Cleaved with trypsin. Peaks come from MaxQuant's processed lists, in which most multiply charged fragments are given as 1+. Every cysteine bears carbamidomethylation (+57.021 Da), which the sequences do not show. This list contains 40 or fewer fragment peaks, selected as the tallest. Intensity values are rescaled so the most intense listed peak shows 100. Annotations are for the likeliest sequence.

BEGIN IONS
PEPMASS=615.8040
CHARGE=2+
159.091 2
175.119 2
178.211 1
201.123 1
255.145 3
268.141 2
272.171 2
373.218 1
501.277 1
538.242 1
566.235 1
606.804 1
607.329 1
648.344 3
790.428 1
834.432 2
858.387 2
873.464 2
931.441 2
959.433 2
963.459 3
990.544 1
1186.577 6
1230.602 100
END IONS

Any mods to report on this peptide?
Yep: cyclisation to pyroglutamate on the N-terminus.

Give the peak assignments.
175.119 (y1 +R) | 272.171 (y2 +P) | 373.218 (y3 +T) | 501.277 (y4 +Q) | 648.344 (y5 +F) | 963.459 (y7 +EW) | 268.141 (b2 +[Gln->pyro-Glu]-QR) | 858.387 (b6) | 959.433 (b7 +T) | 255.145 (y2-NH3) | 566.235 (b4-NH3) | 931.441 (a7) | 1230.602 (p) | 159.091 (Imm-W)

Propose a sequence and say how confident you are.
#1 [Gln->pyro-Glu]-QREWFQTPR: secure, 99%

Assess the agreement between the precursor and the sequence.
Since the calculated m/z is 615.8044, the error works out to -0.6 ppm.

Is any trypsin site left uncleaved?
1, located after R2.

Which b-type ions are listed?
b2, b6 and b7.

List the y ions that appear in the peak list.
y1, y2, y3, y4, y5 and y7.